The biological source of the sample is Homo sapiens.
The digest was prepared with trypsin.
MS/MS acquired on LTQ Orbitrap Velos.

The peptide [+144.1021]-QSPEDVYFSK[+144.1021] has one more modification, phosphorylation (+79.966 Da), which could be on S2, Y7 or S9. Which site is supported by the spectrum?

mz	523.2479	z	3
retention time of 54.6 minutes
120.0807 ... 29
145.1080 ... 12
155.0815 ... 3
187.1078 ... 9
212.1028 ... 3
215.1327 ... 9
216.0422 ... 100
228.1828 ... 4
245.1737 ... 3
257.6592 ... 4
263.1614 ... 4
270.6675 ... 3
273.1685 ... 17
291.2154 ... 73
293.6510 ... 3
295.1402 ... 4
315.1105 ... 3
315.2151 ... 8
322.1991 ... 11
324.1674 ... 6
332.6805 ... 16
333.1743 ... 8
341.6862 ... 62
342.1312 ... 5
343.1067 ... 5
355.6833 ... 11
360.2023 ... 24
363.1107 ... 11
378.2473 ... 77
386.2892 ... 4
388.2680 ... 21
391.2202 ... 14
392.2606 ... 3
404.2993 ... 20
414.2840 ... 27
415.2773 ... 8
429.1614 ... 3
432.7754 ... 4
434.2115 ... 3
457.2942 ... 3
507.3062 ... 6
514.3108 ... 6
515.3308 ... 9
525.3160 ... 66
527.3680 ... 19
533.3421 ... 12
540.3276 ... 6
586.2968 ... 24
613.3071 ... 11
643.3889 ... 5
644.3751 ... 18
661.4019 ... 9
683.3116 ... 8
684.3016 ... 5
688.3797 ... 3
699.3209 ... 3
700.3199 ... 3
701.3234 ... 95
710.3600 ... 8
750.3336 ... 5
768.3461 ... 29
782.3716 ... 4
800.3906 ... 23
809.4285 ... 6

y3++ at 263.1614, y2 at 378.2473 and y3 at 525.3160: consistent with Y7, not with S9. The evidence from b2 at 360.2023, b5 at 701.3234 and y4 at 768.3461 fits Y7 and not S2. Modification site Y7, peptide [+144.1021]-QSPEDVY[+79.9663]FSK[+144.1021].

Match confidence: 99%
Assignments: 120.0807 = F immonium, 145.1080 = cleaved tag, 216.0422 = Y(ph) immonium, 245.1737 = a1, 263.1614 = y3++, 273.1685 = b1, 291.2154 = y1, 315.1105 = int. VY[+79.9663]-CO, 342.1312 = int. PED, 343.1067 = int. VY[+79.9663], 360.2023 = b2, 378.2473 = y2, 429.1614 = int. SPED, 434.2115 = y5++, 507.3062 = y3-H2O, 525.3160 = y3, 586.2968 = b4, 683.3116 = b5-H2O, 684.3016 = b5-NH3, 701.3234 = b5, 750.3336 = y4-H2O, 768.3461 = y4, 800.3906 = b6